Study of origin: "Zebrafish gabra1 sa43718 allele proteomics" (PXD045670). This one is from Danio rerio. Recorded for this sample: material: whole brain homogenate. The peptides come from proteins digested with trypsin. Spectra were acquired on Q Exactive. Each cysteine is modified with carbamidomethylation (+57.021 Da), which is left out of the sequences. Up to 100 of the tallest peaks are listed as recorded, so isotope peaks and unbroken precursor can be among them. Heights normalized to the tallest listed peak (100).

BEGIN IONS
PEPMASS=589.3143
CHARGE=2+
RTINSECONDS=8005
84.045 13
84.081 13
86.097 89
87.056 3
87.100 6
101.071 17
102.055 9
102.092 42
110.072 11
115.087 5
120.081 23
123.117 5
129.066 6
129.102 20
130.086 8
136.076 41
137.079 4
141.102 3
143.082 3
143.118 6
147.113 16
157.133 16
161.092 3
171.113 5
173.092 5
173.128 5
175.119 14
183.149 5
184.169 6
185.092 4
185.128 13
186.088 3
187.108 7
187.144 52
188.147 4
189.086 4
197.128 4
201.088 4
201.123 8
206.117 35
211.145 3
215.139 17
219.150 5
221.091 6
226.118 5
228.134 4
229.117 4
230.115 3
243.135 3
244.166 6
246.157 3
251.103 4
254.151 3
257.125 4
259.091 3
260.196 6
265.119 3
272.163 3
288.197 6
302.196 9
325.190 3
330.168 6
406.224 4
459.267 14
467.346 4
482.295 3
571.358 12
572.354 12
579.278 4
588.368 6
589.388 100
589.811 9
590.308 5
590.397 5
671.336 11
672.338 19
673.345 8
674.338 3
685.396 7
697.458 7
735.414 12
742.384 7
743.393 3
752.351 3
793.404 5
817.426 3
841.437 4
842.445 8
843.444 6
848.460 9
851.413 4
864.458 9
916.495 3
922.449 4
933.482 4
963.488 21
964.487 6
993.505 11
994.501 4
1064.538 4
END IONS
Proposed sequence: LAEEYIANVR, firm
Modifications: none
Calculated mass: 1176.6139 Da
Intensity explained: 27%
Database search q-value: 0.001
From protein: Inhibitor of growth protein (ing5a, A5WVS7)
Species: Danio rerio
Residues whose order the peaks leave open: A7-V9
Fragment assignments: 84.045 immonium E-H2O, 86.097 immonium L/I, 87.056 immonium N, 87.100 immonium L/I iso1, 102.055 immonium E, 136.076 immonium Y, 137.079 immonium Y iso1, 157.133 a2, 175.119 y1, 185.128 b2, 459.267 y4, 572.354 y5, 735.414 y6, 864.458 y7, 993.505 y8, 994.501 y8 iso1, 1064.538 y9
Further peaks fit a co-eluting peptide: AGQAVDDFIDK (2+, m/z 589.79): 129.066 b2, 147.113 y1, 257.125 b3, 752.351 y6, 851.413 y7, 922.449 y8